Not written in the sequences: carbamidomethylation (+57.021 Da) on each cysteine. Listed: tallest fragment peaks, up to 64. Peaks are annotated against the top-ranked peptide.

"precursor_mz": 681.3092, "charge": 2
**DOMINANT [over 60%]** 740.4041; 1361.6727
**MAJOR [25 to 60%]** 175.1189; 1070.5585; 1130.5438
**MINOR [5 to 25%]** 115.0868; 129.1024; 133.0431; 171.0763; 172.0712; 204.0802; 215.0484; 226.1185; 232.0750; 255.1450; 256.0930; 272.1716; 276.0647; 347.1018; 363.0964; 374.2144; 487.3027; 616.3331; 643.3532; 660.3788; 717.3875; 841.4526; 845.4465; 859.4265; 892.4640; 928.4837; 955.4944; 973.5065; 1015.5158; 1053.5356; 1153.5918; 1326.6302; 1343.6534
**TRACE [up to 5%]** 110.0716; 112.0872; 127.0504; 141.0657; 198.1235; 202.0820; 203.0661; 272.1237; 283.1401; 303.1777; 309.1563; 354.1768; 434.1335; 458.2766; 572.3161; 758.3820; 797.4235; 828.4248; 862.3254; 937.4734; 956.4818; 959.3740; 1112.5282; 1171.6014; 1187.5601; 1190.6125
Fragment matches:
175.1189,y(1)+
272.1716,y(2)+
458.2766,y(4)+
572.3161,y(5)+
643.3532,y(6)+
740.4041,y(7)+
841.4526,y(8)+
928.4837,y(9)+
1015.5158,y(10)+
1130.5438,y(11)+
232.0750,b(2)+
347.1018,b(3)+
434.1335,b(4)+
255.1450,y(2)-NH3+
1112.5282,y(11)-H2O+
204.0802,a(2)+
283.1401,internal-PAN
363.0964,internal-CDS
112.0872,imm(R-NH3)
133.0431,imm(C(cam))
Best hit: ACDSSTPANSVPR
Chance of being right: 99%
Runners-up: nothing close
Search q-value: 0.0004 | Measured neutral mass: 1360.604 Da

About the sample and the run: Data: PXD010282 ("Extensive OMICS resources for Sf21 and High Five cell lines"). Organisms in this study: Spodoptera frugiperda and Trichoplusia ni. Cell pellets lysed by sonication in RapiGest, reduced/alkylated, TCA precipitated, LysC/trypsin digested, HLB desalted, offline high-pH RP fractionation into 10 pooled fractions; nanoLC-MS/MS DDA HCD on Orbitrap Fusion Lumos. The sample: strain: Sf21; material: cells; extract: tryptic peptides, high pH reversed-phase prefractionated; method: MaxQuant Andromeda peak list, HCD FTMS. Protein cleavage by trypsin. These are deconvoluted peaks, so an ion of higher charge, the precursor included, can appear at its 1+ m/z.